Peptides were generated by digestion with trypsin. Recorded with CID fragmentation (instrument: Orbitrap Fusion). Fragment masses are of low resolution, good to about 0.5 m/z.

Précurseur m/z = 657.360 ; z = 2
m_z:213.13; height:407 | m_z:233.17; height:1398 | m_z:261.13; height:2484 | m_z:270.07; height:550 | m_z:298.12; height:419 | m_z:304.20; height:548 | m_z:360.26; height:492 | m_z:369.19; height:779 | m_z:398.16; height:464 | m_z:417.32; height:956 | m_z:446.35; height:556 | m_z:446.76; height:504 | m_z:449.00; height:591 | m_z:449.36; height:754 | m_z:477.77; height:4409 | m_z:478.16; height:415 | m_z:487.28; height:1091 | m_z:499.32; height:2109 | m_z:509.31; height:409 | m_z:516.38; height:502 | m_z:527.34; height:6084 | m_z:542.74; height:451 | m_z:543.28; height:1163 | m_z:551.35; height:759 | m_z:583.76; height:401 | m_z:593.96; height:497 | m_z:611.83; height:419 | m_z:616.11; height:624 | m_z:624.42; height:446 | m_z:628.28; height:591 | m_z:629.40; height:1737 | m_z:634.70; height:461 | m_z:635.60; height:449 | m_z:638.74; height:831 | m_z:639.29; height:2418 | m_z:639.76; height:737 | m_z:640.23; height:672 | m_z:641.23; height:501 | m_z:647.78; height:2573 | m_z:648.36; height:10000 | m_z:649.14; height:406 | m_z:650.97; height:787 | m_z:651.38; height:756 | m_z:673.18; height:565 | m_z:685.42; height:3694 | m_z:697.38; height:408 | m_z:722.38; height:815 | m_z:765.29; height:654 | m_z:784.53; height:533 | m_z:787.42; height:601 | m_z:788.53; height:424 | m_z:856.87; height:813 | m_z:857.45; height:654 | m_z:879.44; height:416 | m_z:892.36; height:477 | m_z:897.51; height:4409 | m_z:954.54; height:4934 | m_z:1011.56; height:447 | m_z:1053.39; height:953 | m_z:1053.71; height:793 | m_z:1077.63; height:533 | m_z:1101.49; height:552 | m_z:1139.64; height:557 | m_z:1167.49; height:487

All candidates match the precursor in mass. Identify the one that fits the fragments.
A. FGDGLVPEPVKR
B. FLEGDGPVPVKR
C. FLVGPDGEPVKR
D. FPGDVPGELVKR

C = FLVGPDGEPVKR. The b and y ions that match come to 5 for A, 8 for B, 16 for C and 7 for D.

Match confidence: confident
Peaks accounted for:
499.32 → y4
628.28 → y5
685.42 → y6
897.51 → y8
449.36 → y8^2
954.54 → y9
477.77 → y9^2
1053.71 → y10
527.34 → y10^2
261.13 → b2
360.26 → b3
417.32 → b4
629.40 → b6
1011.56 → b10
1139.64 → b11
879.44 → y8-H2O
233.17 → a2
787.42 → a8
648.36 → p-H2O^2